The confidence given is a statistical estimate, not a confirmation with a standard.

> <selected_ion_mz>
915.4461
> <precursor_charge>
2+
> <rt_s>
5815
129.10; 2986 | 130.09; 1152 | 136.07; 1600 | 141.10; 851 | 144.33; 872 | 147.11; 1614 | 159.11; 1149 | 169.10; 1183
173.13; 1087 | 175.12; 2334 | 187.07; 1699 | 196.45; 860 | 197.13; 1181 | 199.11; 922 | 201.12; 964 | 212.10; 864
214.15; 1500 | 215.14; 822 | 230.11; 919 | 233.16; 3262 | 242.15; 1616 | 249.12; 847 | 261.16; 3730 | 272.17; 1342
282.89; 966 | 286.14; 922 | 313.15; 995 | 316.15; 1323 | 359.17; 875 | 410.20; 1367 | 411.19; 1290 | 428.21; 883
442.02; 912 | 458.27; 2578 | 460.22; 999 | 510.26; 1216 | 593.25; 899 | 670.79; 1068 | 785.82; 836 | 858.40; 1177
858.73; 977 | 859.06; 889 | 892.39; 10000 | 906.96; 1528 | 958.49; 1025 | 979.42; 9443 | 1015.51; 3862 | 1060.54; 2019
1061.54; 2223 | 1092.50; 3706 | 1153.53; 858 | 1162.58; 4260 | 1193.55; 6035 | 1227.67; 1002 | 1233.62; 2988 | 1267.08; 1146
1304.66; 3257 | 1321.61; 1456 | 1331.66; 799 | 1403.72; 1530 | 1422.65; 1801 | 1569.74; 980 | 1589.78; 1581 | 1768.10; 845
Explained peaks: 175.12 = y1 +R, 593.25 = y5, 892.39 = y8 +PTT, 979.42 = y9 +S, 1092.50 = y10 +L, 1193.55 = y11 +T, 1321.61 = y12 +Q, 1422.65 = y13 +T, 1569.74 = y14 +F, 261.16 = b2 +IF, 359.17 = y3-NH3, 233.16 = a2, 286.14 = int SPT
Peptide call: IFFTQTLSPTTC[+57.0215]GNSR (almost certain)
Formula: C79H124N22O26S; Precursor error: -0.1 ppm; Matched intensity: 39%; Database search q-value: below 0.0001; Protein match: Fish-egg lectin-like (LOC115595896, A0A671YQ37); Residues the ladder does not order: I1-F2, P9-T11, C12-S15

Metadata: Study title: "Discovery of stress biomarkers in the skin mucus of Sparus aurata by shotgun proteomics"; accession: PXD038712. Source organism: Sparus aurata. Recorded for this sample: material: skin mucus; treatment: hypoxia. Enzyme used for proteolysis: trypsin. Run on Q Exactive.